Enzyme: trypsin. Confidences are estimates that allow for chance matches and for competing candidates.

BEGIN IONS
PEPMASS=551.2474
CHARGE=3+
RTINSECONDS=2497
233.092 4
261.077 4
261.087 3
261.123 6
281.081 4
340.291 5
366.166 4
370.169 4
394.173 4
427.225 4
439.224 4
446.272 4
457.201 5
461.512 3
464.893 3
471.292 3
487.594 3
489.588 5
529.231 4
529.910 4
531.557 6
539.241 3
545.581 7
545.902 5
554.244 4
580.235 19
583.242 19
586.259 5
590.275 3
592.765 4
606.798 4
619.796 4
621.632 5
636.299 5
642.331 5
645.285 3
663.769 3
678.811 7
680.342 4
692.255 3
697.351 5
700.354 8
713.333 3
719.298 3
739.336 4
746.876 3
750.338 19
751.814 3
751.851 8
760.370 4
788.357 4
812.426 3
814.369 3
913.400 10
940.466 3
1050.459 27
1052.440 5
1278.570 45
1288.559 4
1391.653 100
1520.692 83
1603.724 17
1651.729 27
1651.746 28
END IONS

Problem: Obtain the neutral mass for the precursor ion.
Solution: 1650.720 Da, obtained as 3 × (m/z − 1.00728).

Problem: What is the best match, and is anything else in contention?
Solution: MEILDHYGIDC[Carbamidomethyl]TGK (prob. 99%)

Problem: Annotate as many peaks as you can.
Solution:
ion	m/z
a2	233.092
b2	261.087
b6^2	370.169
y8^2	457.201
prec-NH3^3	545.581
y5	580.235
y10^2	583.242
b6	739.336
y7	750.338
y13-H2O^2	751.851
y8	913.400
y9	1050.459
y11	1278.570
y12	1391.653
y13	1520.692
prec	1651.729

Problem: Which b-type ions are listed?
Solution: b2 and b6.

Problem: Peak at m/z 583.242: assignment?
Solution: What appears at m/z 583.242 is y10^2, namely the last 10 residues (DHYGIDCTGK), charge 2+.